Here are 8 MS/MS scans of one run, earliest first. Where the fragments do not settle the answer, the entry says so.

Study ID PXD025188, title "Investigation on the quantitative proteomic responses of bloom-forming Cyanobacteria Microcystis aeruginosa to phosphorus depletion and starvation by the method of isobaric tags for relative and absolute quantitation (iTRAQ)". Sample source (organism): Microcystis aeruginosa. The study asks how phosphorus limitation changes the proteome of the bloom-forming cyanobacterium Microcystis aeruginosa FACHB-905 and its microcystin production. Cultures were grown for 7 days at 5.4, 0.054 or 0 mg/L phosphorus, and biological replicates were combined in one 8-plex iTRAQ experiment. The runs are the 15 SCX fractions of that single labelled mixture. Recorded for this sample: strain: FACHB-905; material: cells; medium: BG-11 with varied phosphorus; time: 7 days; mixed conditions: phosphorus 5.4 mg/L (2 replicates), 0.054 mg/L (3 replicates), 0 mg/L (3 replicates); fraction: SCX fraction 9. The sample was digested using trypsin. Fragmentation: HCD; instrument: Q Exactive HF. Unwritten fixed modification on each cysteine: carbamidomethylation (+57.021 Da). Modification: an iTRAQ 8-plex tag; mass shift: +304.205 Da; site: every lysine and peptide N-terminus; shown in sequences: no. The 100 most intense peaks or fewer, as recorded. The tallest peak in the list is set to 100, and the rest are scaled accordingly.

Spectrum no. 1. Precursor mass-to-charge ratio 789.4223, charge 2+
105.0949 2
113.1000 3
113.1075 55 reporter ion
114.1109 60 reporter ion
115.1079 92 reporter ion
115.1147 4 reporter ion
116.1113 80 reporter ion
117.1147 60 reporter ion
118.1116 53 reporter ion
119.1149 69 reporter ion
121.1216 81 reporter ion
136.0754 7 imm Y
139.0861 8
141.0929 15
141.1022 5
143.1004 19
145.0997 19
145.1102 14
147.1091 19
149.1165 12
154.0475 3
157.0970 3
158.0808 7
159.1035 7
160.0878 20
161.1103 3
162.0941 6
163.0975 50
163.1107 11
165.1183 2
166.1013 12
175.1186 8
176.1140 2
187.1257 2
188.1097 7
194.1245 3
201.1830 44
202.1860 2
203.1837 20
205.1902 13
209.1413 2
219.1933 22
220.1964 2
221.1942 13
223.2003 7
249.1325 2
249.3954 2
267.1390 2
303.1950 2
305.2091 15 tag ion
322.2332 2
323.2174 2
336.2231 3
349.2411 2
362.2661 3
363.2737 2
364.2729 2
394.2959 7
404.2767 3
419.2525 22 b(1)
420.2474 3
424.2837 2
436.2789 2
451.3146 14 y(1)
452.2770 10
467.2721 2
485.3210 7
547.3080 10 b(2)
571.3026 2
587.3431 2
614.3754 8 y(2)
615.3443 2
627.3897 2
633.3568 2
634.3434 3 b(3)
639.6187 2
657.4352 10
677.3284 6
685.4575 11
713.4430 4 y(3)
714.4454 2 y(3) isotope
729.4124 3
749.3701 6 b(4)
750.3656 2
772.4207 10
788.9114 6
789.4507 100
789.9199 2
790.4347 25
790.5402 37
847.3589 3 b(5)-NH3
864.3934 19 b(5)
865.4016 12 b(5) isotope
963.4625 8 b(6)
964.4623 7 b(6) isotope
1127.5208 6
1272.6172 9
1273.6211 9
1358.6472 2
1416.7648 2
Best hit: NQSDDVYK with an M+1 precursor 99%
Matched intensity: 50% | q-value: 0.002 | From protein: AAA+ ATPase domain-containing protein (MAE_47850, B0JVL4)

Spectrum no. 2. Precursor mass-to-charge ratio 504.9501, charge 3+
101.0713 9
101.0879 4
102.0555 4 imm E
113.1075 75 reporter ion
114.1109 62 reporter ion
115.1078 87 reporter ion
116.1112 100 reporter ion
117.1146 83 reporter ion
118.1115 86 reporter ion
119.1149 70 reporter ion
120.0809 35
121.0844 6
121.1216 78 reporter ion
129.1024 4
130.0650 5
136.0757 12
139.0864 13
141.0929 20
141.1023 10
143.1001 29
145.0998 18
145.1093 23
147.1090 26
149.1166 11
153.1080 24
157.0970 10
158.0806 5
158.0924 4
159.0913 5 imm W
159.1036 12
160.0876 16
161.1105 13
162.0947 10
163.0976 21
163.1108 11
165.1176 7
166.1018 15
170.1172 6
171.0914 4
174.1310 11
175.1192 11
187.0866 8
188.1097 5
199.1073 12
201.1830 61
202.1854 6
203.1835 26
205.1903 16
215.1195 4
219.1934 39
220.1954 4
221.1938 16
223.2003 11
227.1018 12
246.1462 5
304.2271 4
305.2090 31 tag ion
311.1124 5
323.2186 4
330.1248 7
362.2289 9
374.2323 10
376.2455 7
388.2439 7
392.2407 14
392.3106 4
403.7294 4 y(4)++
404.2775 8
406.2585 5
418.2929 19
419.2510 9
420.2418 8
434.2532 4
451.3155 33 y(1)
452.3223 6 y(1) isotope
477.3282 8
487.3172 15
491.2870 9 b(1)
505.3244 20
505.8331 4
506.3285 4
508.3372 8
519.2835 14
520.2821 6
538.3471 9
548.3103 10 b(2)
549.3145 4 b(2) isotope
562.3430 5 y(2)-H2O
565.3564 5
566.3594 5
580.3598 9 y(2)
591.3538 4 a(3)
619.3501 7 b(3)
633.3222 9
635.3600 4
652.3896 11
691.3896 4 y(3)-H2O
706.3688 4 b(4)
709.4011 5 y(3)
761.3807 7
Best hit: WGASPEEK with an M+1 precursor 90%
Matched intensity: 47% | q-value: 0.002 | From protein: Large ribosomal subunit protein uL4 (rplD, B0JI02)

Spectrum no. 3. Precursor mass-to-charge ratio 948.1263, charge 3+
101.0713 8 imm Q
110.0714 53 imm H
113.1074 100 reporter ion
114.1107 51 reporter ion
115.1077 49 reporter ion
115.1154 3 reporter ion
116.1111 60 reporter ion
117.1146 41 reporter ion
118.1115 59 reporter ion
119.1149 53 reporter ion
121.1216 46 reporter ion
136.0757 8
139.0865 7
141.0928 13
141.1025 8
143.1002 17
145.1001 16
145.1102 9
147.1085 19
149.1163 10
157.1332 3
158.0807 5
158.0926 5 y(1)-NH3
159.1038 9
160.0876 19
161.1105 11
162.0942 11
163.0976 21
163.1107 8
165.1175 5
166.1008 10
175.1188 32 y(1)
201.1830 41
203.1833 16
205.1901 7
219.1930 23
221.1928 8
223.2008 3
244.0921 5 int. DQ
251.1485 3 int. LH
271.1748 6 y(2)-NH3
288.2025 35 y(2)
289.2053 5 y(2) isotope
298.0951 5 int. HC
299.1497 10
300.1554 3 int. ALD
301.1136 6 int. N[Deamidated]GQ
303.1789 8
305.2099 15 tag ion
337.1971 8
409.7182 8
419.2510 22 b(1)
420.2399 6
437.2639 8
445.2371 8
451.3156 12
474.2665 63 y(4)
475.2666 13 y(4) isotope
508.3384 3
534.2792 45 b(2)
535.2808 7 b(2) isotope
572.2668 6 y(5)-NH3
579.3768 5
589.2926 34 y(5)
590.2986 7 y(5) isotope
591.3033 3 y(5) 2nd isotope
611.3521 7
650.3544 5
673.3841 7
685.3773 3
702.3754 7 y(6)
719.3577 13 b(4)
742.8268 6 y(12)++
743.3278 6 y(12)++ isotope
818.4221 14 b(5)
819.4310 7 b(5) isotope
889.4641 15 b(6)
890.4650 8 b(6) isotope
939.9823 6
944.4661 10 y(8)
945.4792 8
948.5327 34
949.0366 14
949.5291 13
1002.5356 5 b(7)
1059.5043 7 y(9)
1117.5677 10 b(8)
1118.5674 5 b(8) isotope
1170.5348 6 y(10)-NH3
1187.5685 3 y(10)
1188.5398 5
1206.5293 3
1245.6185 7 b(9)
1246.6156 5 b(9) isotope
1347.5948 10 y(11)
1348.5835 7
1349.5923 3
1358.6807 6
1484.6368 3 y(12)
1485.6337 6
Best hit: NN[Deamidated]GQVALDQLHCQDNQIN[Deamidated]GELR 90%; or N[Deamidated]NGQVALDQLHCQDNQIN[Deamidated]GELR 5%
Same sequence; the site is what is uncertain.
Matched intensity: 66% | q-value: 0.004 | From protein: Serine phosphatase (MAE_03040, B0JMW2)

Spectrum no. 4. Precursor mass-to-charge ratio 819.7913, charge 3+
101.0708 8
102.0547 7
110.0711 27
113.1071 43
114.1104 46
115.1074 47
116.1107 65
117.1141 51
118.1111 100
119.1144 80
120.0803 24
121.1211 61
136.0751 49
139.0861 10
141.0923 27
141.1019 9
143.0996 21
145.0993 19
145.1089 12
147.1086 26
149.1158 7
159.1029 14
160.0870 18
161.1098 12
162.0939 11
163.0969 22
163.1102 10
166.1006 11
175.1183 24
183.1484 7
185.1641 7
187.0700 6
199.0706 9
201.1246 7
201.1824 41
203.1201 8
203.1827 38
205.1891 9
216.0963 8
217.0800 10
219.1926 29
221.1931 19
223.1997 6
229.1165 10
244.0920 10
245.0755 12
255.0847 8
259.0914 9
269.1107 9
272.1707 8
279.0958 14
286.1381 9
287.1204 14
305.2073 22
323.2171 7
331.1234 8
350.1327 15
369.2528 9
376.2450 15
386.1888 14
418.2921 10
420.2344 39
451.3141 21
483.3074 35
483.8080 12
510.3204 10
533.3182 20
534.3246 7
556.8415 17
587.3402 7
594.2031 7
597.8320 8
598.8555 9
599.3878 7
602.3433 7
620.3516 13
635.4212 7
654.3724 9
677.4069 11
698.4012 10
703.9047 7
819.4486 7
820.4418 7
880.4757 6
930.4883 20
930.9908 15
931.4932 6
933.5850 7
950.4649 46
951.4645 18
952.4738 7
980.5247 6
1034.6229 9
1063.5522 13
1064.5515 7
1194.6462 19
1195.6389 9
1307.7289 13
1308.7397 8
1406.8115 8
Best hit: no peptide assigned

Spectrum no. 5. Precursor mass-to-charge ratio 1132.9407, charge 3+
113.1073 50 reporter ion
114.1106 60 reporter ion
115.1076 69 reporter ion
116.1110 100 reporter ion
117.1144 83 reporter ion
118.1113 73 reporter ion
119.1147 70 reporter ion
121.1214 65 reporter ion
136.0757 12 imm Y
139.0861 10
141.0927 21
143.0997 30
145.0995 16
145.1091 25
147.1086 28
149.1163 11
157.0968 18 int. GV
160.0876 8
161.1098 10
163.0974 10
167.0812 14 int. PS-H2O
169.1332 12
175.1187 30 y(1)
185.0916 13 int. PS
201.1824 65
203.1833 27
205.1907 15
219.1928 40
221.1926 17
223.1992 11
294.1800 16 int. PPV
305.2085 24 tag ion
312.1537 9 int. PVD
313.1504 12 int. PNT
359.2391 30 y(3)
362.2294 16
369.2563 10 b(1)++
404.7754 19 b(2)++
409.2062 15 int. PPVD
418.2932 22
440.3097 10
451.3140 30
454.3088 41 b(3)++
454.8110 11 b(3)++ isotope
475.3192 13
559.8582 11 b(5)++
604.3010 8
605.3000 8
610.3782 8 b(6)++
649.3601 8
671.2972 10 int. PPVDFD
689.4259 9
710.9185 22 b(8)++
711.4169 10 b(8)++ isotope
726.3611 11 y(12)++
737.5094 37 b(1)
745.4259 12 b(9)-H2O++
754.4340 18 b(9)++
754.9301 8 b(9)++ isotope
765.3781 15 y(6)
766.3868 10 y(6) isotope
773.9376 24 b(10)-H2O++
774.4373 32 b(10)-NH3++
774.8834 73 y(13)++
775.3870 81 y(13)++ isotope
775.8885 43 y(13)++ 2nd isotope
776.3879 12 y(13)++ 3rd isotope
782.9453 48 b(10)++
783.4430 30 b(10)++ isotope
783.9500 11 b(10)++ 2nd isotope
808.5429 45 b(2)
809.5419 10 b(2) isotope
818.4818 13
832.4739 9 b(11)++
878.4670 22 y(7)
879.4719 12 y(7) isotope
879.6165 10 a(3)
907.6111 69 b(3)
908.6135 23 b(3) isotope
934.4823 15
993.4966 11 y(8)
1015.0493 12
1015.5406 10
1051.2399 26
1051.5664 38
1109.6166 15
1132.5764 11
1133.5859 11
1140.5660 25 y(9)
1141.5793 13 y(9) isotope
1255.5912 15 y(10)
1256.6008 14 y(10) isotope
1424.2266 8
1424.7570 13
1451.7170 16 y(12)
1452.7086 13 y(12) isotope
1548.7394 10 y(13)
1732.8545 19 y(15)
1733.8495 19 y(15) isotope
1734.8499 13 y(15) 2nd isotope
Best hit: KAVPNTSNSGVPSPPVDFDIYQDLAR with an M+1 precursor 99%
Matched intensity: 73% | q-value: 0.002 | From protein: ATP synthase F0 subunit B (MAE_06805, B3DF87)

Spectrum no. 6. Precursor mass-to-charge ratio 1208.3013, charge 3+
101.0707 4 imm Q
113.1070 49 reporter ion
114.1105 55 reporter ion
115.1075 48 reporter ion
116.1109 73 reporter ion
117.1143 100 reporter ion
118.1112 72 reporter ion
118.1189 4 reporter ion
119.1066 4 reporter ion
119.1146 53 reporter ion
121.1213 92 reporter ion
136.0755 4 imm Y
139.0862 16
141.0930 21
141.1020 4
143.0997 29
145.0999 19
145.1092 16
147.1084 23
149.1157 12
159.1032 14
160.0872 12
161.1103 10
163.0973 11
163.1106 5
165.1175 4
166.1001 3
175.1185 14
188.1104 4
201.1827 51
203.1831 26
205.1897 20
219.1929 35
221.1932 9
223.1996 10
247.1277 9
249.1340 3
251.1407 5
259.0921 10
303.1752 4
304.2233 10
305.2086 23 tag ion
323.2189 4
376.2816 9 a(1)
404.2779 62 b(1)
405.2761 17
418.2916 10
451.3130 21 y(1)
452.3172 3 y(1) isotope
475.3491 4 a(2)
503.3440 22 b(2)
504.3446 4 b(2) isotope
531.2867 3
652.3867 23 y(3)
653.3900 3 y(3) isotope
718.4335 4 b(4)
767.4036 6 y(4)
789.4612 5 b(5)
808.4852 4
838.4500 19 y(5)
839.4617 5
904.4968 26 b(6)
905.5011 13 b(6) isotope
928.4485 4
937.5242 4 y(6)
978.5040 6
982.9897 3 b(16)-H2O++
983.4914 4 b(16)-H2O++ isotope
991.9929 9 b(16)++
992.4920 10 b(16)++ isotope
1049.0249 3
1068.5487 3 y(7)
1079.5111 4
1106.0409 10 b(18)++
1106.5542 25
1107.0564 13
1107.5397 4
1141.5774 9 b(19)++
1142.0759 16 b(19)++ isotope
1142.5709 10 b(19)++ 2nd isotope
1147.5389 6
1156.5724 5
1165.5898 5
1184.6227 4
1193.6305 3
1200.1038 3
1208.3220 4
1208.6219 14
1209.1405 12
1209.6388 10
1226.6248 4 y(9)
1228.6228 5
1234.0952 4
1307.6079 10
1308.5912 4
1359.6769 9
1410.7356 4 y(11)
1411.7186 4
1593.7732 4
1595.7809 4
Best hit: VVSQADARGEYLSSSQLDALSAMVADSNK with an M+2 precursor 70%; or VVSQADARGEYLSSSQ[Deamidated]LDALSAMVADSNK with an M+1 precursor 20%
The extra dalton could be deamidation or an isotope peak.
From protein: Phycocyanin beta subunit (cpcB1, B0JHB5)

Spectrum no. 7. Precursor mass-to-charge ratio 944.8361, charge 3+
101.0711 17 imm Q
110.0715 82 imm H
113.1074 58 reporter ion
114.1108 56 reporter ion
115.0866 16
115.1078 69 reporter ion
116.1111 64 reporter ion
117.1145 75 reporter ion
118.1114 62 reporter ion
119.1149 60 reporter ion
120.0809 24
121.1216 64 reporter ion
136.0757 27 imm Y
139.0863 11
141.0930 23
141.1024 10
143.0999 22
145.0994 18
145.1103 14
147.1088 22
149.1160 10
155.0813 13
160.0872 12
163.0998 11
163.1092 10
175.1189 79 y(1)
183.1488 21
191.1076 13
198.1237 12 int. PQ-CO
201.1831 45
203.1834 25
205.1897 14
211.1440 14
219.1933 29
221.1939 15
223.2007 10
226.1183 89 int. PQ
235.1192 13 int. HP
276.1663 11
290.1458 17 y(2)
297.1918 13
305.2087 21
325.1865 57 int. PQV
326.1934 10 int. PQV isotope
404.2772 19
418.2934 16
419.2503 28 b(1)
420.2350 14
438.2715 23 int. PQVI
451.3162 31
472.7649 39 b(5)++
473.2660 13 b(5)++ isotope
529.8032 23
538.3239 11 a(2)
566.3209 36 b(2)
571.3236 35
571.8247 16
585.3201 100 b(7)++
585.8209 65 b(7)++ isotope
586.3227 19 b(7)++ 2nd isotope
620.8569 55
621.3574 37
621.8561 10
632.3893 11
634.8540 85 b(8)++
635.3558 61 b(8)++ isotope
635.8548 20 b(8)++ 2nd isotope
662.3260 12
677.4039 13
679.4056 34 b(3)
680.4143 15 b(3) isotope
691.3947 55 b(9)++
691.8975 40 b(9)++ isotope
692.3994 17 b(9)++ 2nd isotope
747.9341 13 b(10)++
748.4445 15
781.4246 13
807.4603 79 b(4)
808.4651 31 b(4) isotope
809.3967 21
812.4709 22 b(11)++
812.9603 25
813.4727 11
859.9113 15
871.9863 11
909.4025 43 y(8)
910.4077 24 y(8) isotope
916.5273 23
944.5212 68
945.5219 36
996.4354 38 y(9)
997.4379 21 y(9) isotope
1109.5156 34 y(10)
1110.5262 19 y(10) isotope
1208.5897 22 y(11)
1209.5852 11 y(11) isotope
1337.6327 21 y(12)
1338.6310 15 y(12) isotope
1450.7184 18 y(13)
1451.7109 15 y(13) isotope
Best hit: NFIQHPQVIIEVLSPSTGNYDR with an M+1 precursor 99%
Matched intensity: 67% | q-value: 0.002 | From protein: Putative restriction endonuclease domain-containing protein (MAE_18540, B0JWJ6)

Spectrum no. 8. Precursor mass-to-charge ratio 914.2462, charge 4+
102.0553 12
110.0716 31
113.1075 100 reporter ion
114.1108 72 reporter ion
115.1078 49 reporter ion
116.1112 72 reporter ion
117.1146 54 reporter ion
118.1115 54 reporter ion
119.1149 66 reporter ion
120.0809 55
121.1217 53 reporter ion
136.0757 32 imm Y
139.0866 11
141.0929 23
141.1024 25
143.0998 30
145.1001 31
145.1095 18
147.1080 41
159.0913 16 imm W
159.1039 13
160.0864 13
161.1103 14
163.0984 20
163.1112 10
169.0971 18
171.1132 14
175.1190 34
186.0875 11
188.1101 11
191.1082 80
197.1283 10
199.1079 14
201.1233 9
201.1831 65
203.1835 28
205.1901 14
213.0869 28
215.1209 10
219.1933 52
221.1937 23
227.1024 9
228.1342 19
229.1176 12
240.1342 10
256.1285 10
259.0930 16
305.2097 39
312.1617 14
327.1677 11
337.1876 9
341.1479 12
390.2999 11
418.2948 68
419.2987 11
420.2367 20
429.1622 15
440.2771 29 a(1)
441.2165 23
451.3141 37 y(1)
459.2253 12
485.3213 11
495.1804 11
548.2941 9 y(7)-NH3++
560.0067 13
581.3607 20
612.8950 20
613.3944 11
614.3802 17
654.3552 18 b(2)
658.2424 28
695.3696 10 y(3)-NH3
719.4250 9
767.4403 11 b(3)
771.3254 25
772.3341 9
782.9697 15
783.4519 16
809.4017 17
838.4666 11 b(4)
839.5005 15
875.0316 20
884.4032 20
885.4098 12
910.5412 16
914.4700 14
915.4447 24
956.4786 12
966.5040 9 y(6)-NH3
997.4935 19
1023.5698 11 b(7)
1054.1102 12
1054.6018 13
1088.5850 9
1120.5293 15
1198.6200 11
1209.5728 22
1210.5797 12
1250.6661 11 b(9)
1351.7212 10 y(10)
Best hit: YWLAAGGINPDTDINLIAVPAAQ[Deamidated]TVANM[Oxidation]K with an M+1 precursor 20%; or YWLAAGGINPDTDIN[Deamidated]LIAVPAAQTVANM[Oxidation]K with an M+1 precursor 5%; or LYGSAGVASSSICPKISYRQYSLLMHR with an M+1 precursor 5%